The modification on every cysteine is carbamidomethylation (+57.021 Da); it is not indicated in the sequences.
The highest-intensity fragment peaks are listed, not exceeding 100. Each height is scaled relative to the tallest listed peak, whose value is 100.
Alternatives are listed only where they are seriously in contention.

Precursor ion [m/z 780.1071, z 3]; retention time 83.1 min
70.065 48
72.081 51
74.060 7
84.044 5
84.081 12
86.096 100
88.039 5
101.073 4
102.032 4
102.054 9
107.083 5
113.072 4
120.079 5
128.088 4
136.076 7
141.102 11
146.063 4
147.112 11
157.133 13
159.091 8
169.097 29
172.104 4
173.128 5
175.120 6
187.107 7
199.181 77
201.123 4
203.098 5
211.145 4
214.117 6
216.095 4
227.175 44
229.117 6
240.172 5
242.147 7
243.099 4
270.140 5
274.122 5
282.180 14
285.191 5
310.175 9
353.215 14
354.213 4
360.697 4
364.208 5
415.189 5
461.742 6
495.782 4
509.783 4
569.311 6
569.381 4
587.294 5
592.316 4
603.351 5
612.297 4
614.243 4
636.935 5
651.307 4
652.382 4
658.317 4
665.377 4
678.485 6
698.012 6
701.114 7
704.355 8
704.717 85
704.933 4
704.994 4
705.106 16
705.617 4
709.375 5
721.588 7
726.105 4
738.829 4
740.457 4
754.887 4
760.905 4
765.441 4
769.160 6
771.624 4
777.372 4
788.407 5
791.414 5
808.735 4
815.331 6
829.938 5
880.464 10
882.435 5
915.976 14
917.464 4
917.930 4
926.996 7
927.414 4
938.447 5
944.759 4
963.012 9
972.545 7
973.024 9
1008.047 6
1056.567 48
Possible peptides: none found

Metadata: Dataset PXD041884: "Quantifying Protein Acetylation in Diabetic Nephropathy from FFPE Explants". Material from Homo sapiens was analysed. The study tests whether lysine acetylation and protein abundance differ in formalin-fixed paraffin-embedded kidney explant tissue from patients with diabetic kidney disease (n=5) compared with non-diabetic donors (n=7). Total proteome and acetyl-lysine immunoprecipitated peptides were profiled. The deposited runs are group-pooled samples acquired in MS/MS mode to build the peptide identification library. The sample: material: kidney explant tissue (formalin-fixed paraffin-embedded); clinical group: diabetic kidney disease. Protein digestion was performed with trypsin. Which instrument and fragmentation? 6550 iFunnel Q-TOF LC/MS and CID.